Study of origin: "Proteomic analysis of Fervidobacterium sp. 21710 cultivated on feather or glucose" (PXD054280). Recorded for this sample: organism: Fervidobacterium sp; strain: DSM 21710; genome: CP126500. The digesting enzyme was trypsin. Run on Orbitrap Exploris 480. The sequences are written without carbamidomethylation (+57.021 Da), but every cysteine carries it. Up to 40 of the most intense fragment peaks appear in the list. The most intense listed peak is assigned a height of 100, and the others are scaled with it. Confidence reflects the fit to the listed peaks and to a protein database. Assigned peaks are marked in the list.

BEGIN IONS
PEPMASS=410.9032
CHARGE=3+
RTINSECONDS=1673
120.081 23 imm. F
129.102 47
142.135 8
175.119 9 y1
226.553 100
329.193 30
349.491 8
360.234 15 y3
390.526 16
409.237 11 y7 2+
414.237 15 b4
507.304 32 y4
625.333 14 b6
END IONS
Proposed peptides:
  KGLDPNVFGKR	99%
Modified residues: none | Formula: C55H91N17O15 | Calculated mass: 1229.6881 Da | Share of listed intensity explained: 36% | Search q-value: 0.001 | Residues whose order the peaks leave open: K1-D4, P5-N6, G9-K10